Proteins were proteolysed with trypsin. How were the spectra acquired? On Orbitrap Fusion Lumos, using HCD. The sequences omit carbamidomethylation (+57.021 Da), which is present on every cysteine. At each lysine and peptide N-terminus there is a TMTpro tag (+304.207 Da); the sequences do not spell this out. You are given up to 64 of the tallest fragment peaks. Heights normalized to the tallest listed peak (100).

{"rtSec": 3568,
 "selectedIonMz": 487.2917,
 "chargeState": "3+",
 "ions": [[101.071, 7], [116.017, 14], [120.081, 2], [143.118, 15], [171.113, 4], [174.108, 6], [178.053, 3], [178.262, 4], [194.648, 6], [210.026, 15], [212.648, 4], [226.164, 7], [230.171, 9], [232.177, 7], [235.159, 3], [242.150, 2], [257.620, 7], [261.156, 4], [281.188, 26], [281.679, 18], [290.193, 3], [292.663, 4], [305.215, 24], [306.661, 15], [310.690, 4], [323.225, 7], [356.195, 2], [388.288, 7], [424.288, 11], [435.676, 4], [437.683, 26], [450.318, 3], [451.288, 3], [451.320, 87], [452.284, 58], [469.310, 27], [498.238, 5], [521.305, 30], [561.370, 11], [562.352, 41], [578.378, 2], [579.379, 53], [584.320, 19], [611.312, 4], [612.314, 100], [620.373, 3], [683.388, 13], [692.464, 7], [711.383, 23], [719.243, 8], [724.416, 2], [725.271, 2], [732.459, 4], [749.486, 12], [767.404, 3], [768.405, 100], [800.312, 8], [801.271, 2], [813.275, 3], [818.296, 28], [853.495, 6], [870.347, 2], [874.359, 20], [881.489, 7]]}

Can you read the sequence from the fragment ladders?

With a charge of 3+, the precursor at m/z 487.2917 amounts to 1458.853 Da as a neutral molecule.

y-ion series, C-terminus onward, starting at 19.018 (water plus a proton):
y1 451.320: +432.302 = K(+304.21)
y2 579.379: +128.059 = Q
y3 692.464: +113.085 = L/I
y4 749.486: +57.022 = G
Intact peptide (MH+) less the final y ion: 710.37 = an unresolved gap

The b ladder begins at 1.007 (a proton) and is read from the N-terminus:
b1 452.284: +451.277 = F with the terminal +304.21
b2 612.314: +160.030 = C(+57.02)
b3 711.383: +99.069 = V
b4 768.405: +57.022 = G
b5 881.489: +113.084 = L/I
Gap from the last b ion to MH+ - H2O: 560.36 = possibly K(+304.21) + Q (order not shown)

The peptide in the match is FCVGLQK, at 1458.851 Da by calculation. The masses do not tell L from I, so that choice is not read from the ladders.

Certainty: high, 99%
Labelled peaks: immonium Q 101.07, immonium F 120.08, internal-GL-CO 143.12, internal-GL 171.11, y1²⁺ 226.16, internal-LQ 242.15, y2-NH3²⁺ 281.68, y2²⁺ 290.19, whole tag 305.22, a1 424.29, y1 451.32, b1 452.28, y2-H2O 561.37, y2-NH3 562.35, y2 579.38, a2 584.32, b2 612.31, a3 683.39, y3 692.46, b3 711.38, y4-NH3 732.46, y4 749.49, b4 768.41, a5 853.50, b5 881.49